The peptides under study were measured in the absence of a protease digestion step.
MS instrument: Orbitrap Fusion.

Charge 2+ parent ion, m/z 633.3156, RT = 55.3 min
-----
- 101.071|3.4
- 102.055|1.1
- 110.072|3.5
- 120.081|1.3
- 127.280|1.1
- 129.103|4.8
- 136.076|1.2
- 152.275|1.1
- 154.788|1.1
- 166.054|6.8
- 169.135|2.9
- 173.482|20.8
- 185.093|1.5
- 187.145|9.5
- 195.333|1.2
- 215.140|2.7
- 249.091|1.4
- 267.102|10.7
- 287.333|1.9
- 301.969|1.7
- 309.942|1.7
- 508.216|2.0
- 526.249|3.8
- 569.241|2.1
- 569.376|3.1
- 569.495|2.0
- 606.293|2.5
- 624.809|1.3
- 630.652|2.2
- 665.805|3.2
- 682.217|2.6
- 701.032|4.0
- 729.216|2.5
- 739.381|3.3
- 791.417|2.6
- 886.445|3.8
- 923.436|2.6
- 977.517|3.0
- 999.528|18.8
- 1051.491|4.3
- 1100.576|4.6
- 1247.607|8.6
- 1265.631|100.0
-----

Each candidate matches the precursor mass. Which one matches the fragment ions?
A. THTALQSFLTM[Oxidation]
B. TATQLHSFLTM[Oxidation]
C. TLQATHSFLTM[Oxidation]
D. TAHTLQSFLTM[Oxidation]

C
Matched b and y ions by option: 6 for A, 6 for B, 10 for C and 6 for D.

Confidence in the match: 99%
Labelled peaks:
| m/z | ion |
|---|---|
| 101.071 | imm. Q |
| 102.055 | y1-CH4SO |
| 110.072 | imm. H |
| 120.081 | imm. F |
| 166.054 | y1 |
| 187.145 | a2 |
| 215.140 | b2 |
| 249.091 | y2-H2O |
| 267.102 | y2 |
| 526.249 | y9(2+) |
| 739.381 | b7 |
| 886.445 | b8 |
| 923.436 | y8 |
| 999.528 | b9 |
| 1051.491 | y9 |
| 1100.576 | b10 |
| 1265.631 | precursor |